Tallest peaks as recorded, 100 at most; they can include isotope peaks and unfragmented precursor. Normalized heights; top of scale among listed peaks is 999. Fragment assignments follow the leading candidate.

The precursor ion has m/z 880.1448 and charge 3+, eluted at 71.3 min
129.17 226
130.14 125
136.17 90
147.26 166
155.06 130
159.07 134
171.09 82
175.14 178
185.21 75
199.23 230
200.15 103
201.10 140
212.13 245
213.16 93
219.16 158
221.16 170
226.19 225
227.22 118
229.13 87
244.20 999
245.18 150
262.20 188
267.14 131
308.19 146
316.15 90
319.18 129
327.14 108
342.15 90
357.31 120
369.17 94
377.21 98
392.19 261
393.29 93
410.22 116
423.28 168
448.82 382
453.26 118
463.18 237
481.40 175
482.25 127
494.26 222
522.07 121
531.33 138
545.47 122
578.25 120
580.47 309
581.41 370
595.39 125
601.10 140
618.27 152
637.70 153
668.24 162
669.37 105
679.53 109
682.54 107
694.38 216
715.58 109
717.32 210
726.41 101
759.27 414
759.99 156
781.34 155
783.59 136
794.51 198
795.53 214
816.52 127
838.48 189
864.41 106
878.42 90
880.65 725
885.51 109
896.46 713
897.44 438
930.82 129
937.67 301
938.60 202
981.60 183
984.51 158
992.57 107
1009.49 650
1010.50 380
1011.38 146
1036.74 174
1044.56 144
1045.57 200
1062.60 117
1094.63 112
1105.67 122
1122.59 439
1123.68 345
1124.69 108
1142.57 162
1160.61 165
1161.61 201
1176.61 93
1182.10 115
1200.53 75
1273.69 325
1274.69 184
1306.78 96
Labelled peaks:
244.20: y2
896.46: b9
1009.49: b10
1122.59: b11
897.44: b9 M+1
759.27: y16²⁺
448.82: b9²⁺
1010.50: b10 M+1
581.41: b6
1123.68: b11 M+1
937.67: y9
212.13: b4²⁺
129.17: y1-H2O
226.19: y2-H2O
494.26: b5
938.60: y9 M+1
838.48: y8
1036.74: y10
423.28: b4
147.26: y1
668.24: b7
781.34: b8
308.19: b3
357.31: y3
1094.63: a11
171.09: b2
Shortlist:
1. IGHDASSLDLLPGGPTAVVTTHAAIPK	99%
Modified residues: none; Chemical formula: C117H192N32O37; Calculated mass: 2637.4126 Da; Error: -0.0 ppm; Matched intensity: 42%; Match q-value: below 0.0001; Protein's organism: Mycolicibacterium smegmatis; Observed mass: 2637.413 Da

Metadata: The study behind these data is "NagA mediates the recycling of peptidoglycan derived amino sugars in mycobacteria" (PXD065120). The sample under study is from Mycolicibacterium smegmatis. Experimental condition: material: whole cells; medium: Middlebrook 7H9; time: mid-exponential phase (OD600 0.8); genotype: wild type. Proteolysis: trypsin. Instrument for these spectra: Orbitrap Fusion. Expect fragment mass errors of up to 0.5 m/z.